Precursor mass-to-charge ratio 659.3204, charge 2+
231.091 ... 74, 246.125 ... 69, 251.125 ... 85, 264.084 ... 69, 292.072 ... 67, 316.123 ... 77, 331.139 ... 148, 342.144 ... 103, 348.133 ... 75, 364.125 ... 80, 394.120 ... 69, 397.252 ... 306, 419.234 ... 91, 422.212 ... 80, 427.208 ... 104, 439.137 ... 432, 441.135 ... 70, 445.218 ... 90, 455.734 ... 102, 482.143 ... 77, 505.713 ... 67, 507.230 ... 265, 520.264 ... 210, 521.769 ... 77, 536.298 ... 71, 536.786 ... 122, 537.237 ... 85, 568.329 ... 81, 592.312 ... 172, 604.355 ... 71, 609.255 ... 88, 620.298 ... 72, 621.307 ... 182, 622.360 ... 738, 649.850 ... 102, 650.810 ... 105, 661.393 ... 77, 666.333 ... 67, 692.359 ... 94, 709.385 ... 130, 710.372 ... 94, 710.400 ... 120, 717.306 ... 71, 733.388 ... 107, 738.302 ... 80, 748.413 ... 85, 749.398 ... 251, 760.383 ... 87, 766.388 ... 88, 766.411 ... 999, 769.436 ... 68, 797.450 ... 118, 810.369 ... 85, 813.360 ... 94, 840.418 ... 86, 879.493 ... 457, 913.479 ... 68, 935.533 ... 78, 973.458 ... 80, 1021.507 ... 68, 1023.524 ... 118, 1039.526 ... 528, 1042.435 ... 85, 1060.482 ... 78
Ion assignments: {"331.139": "internal-C[+57.0215]LG", "397.252": "y3+", "439.137": "b3+", "520.264": "y9++", "609.255": "b5+", "622.360": "y5+", "650.810": "prec-NH3++", "692.359": "y6-NH3+", "709.385": "y6+", "766.411": "y7+", "879.493": "y8+", "1021.507": "y9-H2O+", "1039.526": "y9+"}
ID: FMC[+57.0215]LGSPQHLK
Probability correct: 0.99
Other contenders: none found
Modifications: carbamidomethylation on C3; Mass error: -8.1 ppm; Explained intensity: 47%; Cleavages seen: 6 of 10; Stretches of unproven order: F1-M2, P7-Q8, H9-K11

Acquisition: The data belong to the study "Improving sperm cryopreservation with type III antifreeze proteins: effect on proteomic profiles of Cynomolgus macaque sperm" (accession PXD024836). Sample details: organism: Macaca fascicularis; material: sperm. The peptides come from proteins digested with trypsin. Tandem mass spectra were obtained on timsTOF Pro.